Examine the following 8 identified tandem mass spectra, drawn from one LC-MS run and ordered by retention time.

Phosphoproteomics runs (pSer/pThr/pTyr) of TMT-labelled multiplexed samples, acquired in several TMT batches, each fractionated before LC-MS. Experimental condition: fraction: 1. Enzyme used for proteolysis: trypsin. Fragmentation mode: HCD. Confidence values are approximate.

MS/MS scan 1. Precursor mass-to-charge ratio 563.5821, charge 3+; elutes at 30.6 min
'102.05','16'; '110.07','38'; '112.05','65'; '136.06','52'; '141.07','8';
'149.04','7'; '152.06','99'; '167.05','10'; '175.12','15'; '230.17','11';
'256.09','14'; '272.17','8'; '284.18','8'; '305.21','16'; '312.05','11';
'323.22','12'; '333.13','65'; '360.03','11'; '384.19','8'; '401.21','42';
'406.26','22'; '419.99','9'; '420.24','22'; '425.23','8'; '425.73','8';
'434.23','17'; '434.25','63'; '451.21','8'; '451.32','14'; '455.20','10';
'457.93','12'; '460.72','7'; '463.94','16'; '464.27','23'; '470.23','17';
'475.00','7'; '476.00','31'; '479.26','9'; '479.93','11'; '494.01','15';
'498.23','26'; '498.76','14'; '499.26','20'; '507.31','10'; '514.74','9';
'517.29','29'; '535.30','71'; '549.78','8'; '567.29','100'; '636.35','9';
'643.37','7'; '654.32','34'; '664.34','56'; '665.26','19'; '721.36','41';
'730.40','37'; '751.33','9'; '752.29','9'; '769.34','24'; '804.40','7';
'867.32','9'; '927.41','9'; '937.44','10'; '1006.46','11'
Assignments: 567.29 is y5-H3PO4, 535.30 is b2, 333.13 is y5++, 434.25 is b1, 664.34 is b3, 401.21 is y3, 721.36 is b4, 654.32 is y6-H3PO4, 517.29 is b2-H2O, 769.34 is y7-H3PO4, 406.26 is a1, 665.26 is y5, 470.23 is y4-H3PO4, 102.05 is Imm-E, 305.21 is whole tag, 175.12 is y1, 1006.46 is b7-H2O, 937.44 is b6, 507.31 is a2, 752.29 is y6, 867.32 is y7, 636.35 is a3, 927.41 is y9-H3PO4, 384.19 is y3-NH3, 804.40 is b5-H2O
Peptide matches:
#1 [TMTpro]-ETEGTDSPS[Phospho]PER 0.99
Precursor error: -1.1 ppm
Matched intensity: 50%
Bond coverage: 9 of 11
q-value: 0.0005
Residues whose order the peaks leave open: P8-S9, P10-E11

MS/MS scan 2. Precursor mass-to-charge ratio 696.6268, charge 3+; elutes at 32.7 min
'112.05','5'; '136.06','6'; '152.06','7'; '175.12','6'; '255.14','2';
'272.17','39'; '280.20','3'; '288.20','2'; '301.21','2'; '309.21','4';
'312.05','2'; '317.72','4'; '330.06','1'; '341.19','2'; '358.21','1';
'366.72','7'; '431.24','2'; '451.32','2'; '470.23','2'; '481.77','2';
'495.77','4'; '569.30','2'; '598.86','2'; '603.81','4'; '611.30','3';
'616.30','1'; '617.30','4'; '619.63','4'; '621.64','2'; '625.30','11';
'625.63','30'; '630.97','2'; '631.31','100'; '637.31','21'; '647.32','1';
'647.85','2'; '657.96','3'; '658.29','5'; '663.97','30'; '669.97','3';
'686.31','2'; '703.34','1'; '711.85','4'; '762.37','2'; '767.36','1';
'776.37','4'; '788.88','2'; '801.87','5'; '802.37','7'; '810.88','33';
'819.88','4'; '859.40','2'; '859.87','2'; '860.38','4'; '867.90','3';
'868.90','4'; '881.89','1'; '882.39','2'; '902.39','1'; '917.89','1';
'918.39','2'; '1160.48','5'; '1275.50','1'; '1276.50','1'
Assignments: 272.17 is y2, 663.97 is precursor-H3PO4+++, 366.72 is b3++, 175.12 is y1, 776.37 is b10-H3PO4++, 603.81 is b7-H3PO4++, 495.77 is b5++, 309.21 is b2++, 711.85 is b9-H3PO4++, 860.38 is b11-H3PO4++ iso1, 470.23 is y4-H3PO4, 859.87 is b11-H3PO4++, 255.14 is y2-NH3, 686.31 is y6-H3PO4, 569.30 is b6++, 431.24 is b4++, 341.19 is y3-H3PO4, 358.21 is b3-NH3++, 647.32 is b8-H3PO4++
Peptide matches:
#1 [TMTpro]-RRDEEFS[Phospho]SEES[Phospho]PR 0.99
Precursor error: -4.6 ppm
Matched intensity: 29%
Bond coverage: 7 of 12
Residues whose order the peaks leave open: R1-R2, S7-S11

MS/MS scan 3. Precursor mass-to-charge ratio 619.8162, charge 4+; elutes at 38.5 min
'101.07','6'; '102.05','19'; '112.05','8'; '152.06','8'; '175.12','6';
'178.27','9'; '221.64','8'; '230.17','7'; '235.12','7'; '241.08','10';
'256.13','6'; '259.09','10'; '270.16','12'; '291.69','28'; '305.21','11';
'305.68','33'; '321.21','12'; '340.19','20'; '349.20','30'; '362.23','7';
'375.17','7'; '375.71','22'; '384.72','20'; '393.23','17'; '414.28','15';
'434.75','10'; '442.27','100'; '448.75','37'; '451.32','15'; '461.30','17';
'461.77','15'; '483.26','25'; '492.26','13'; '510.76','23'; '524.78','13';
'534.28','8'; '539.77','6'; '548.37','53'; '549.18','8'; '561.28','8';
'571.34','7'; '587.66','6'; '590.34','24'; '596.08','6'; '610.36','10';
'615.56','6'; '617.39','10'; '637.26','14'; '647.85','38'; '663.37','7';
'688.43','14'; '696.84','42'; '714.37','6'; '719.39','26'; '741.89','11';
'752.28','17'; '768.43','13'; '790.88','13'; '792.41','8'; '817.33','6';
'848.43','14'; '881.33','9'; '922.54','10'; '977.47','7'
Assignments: 442.27 is b1, 548.37 is y2, 696.84 is y10++, 647.85 is y10-H3PO4++, 448.75 is b6++, 305.68 is b3++, 349.20 is b4++, 483.26 is b7-H2O++, 510.76 is y6++, 375.71 is b5-H2O++, 384.72 is b5++, 340.19 is b4-H2O++, 451.32 is y1, 461.77 is y6-H3PO4++, 414.28 is a1, 688.43 is y4-H3PO4, 492.26 is b7++, 768.43 is b5, 790.88 is y12++, 270.16 is b2++, 741.89 is y12-H3PO4++, 305.21 is whole tag, 922.54 is y6-H3PO4, 610.36 is b3, 617.39 is y3-H3PO4, 561.28 is y7++, 221.64 is b1++, 235.12 is internal PH, 256.13 is internal PAS, 615.56 is precursor-NH3++++, 101.07 is Imm-Q
Peptide matches:
#1 [TMTpro]-HPASAQSTPSSTPHAS[Phospho]PK[TMTpro] 0.99
Precursor error: -1.9 ppm
Matched intensity: 64%
Bond coverage: 12 of 17
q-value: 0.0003
Residues whose order the peaks leave open: P9-S11, P13-S16

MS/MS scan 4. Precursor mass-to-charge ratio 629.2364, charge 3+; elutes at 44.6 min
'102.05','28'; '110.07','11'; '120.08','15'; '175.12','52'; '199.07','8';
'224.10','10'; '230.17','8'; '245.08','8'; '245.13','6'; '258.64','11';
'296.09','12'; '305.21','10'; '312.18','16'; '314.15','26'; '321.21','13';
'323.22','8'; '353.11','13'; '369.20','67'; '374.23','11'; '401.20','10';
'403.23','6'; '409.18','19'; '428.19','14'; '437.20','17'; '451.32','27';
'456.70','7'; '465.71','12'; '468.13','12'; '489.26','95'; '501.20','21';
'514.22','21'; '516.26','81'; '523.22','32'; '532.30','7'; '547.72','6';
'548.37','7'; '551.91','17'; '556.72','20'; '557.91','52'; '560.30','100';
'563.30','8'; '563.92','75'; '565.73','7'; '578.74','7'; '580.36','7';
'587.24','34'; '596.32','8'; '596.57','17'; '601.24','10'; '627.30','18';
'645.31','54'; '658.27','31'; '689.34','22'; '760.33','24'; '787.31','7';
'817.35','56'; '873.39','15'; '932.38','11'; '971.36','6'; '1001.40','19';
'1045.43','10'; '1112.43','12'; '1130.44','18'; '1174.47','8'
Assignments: 560.30 is b3-H3PO4, 489.26 is b2-H3PO4, 516.26 is y4, 369.20 is y3, 817.35 is y7, 645.31 is y5, 175.12 is y1, 587.24 is b2, 658.27 is b3, 102.05 is Imm-E, 314.15 is y5-H2O++, 760.33 is y6, 689.34 is b4-H3PO4, 501.20 is y9-H3PO4++, 409.18 is y7++, 1001.40 is y9-H3PO4, 1130.44 is y10-H3PO4, 627.30 is y5-H2O, 596.57 is precursor-H3PO4+++, 312.18 is y2, 120.08 is Imm-F, 258.64 is y4++, 932.38 is y8, 110.07 is Imm-H, 305.21 is whole tag, 601.24 is y11-H3PO4++, 245.08 is internal DE, 787.31 is b4, 565.73 is y10-H3PO4++, 971.36 is b6-H3PO4
Peptide matches:
#1 [TMTpro]-S[Phospho]DAES[Phospho]DGDEFGHR 0.99
Precursor error: -0.8 ppm
Matched intensity: 64%
Bond coverage: 11 of 12
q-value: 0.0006
Residues whose order the peaks leave open: S1-D2

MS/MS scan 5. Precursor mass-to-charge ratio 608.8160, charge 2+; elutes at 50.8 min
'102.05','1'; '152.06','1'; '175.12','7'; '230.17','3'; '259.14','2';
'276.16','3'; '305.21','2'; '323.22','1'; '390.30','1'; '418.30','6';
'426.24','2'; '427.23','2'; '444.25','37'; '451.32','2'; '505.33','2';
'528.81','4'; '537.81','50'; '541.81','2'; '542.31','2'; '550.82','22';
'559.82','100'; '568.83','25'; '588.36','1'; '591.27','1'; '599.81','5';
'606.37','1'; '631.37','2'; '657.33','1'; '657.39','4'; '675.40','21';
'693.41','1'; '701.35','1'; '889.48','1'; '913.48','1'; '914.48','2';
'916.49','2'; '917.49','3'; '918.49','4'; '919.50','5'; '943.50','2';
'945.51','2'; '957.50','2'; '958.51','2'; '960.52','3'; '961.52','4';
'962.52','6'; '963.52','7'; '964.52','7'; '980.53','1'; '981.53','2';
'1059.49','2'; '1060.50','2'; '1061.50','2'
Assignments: 559.82 is precursor-H3PO4++, 444.25 is y4, 675.40 is b4-H3PO4, 175.12 is y1, 418.30 is b1, 599.81 is precursor-H2O++, 276.16 is y2, 505.33 is b2, 259.14 is y2-NH3, 305.21 is whole tag, 427.23 is y4-NH3, 426.24 is y4-H2O, 701.35 is y7-H3PO4, 390.30 is a1, 606.37 is b3, 588.36 is b3-H2O
Peptide matches:
#1 [TMTpro]-LSTS[Phospho]PATR 0.99
Precursor error: -0.9 ppm
Matched intensity: 51%
Bond coverage: 6 of 7
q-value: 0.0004
Residues whose order the peaks leave open: P5-A6

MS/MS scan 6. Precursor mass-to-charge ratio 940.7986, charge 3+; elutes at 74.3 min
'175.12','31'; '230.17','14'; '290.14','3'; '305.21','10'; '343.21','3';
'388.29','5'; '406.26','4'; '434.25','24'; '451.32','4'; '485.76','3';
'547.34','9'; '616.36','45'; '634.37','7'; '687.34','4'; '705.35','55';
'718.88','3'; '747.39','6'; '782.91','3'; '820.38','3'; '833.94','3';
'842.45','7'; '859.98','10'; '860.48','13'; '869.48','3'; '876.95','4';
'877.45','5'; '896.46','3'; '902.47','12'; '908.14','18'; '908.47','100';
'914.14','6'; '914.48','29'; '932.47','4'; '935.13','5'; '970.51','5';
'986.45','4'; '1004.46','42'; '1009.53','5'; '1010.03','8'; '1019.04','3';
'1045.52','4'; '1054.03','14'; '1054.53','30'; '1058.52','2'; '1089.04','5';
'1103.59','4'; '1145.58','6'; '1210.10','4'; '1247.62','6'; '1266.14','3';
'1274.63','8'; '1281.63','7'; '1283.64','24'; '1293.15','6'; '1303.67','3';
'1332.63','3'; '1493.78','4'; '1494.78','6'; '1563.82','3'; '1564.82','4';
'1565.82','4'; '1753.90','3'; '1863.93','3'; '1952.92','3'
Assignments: 705.35 is y7, 616.36 is b3-H3PO4, 1004.46 is y10, 175.12 is y1, 1054.53 is y18++ iso1, 434.25 is b1, 908.14 is precursor-H3PO4+++, 1054.03 is y18++, 860.48 is b11-H3PO4++ iso1, 859.98 is b11-H3PO4++, 305.21 is whole tag, 547.34 is b2, 1010.03 is b14-H3PO4++ iso1, 842.45 is b5-H3PO4, 747.39 is y12++, 1494.78 is y12 iso1, 877.45 is y15++ iso1, 1009.53 is b14-H3PO4++, 935.13 is precursor-NH3+++, 970.51 is b6-H3PO4, 1565.82 is y13 iso1, 932.47 is y16-NH3++, 1564.82 is y13, 876.95 is y15++, 1493.78 is y12, 1045.52 is y18-NH3++, 687.34 is y7-H2O, 986.45 is y10-H2O, 406.26 is a1, 820.38 is y8, 782.91 is y13++, 718.88 is y11++, 290.14 is y2, 1863.93 is y16-NH3, 1058.52 is b14++
Peptide matches:
#1 [TMTpro]-ELS[Phospho]PEQSTAGK[TMTpro]PSDGSSALDR 0.95
Precursor error: -3.4 ppm
Matched intensity: 59%
Bond coverage: 12 of 20
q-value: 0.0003
Residues whose order the peaks leave open: P4-Q6, S7-T8, P12-S13, G15-L19

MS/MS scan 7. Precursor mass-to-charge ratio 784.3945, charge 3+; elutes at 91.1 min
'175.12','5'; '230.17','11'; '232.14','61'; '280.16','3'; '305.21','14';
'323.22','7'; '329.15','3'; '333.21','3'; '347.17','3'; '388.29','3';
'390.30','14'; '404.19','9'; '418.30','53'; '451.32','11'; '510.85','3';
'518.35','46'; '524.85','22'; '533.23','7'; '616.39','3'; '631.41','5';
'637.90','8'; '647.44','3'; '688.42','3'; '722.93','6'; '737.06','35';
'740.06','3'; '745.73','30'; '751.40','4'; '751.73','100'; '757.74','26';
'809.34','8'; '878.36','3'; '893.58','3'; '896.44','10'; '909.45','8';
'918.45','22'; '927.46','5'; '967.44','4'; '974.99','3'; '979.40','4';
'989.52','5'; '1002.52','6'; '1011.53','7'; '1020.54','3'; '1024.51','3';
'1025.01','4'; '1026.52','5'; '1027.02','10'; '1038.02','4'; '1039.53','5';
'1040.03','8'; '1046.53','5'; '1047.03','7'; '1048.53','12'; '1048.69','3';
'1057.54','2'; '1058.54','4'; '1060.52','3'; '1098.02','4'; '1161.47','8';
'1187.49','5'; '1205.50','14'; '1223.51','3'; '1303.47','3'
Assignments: 751.73 is precursor-H3PO4+++, 232.14 is y2, 418.30 is b1, 918.45 is y14-H3PO4++, 524.85 is b4++, 390.30 is a1, 305.21 is whole tag, 1205.50 is y11-H3PO4, 404.19 is y4, 809.34 is y7, 637.90 is b6++, 1011.53 is b13-H3PO4++, 533.23 is y5, 722.93 is b8-H3PO4++, 631.41 is internal PTK[TMTpro], 175.12 is y1, 967.44 is y14++, 979.40 is y9-H3PO4, 329.15 is y3-H2O, 616.39 is b3, 347.17 is y3, 1060.52 is b13++, 688.42 is b7++, 1303.47 is y11, 1048.69 is b4, 878.36 is y8-H3PO4
Peptide matches:
#1 [TMTpro]-LPTK[TMTpro]PETS[Phospho]FEEGDGR 0.95
Precursor error: -3.7 ppm
Matched intensity: 55%
Bond coverage: 11 of 14
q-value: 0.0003
Residues whose order the peaks leave open: P2-T3, P5-E6, F9-E10

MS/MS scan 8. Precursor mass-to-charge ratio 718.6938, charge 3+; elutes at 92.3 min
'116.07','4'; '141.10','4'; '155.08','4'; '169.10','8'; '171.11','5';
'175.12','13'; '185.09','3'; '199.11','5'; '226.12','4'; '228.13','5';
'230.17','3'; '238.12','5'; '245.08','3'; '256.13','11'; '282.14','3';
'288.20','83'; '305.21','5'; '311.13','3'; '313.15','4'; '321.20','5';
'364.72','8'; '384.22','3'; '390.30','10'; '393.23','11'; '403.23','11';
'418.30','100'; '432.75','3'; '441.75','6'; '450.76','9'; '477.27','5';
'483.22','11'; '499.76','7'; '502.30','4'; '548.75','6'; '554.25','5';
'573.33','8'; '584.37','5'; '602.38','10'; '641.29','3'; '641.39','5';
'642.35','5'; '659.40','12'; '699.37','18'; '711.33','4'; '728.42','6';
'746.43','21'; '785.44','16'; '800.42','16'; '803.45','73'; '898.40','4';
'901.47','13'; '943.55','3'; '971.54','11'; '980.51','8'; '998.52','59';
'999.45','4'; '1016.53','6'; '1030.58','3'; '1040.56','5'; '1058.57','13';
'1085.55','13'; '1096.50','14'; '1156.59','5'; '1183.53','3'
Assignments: 418.30 is b1, 288.20 is y2, 803.45 is b6, 998.52 is y10-H3PO4, 746.43 is b5, 699.37 is y7-H3PO4, 800.42 is y8-H3PO4, 785.44 is b6-H2O, 1096.50 is y10, 1085.55 is y11-H3PO4, 1058.57 is b9, 175.12 is y1, 901.47 is y9-H3PO4, 659.40 is b4, 971.54 is b8, 483.22 is internal PSGSGP, 403.23 is y3, 256.13 is internal PAS, 390.30 is a1, 602.38 is b3, 573.33 is y5, 169.10 is internal PA, 499.76 is y10-H3PO4++, 548.75 is y10++, 728.42 is b5-H2O, 305.21 is whole tag, 584.37 is b3-H2O, 171.11 is internal AV, 1040.56 is b9-H2O, 238.12 is internal PAS-H2O, 641.39 is b4-H2O, 199.11 is internal PT, 1156.59 is y12-H3PO4, 642.35 is y6-H3PO4, 155.08 is internal GP, 502.30 is y4, 898.40 is y8, 313.15 is internal SGPA, 141.10 is internal PA-CO, 226.12 is internal GPA, 999.45 is y9, 1030.58 is a9, 185.09 is internal PS, 1183.53 is y11, 943.55 is a8
Peptide matches:
#1 [TMTpro]-LPSGSGPASPTTGS[Phospho]AVDIR 0.98
Precursor error: -4.4 ppm
Matched intensity: 87%
Bond coverage: 14 of 18
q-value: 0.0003
Residues whose order the peaks leave open: P2-S3, P7-A8, T12-S14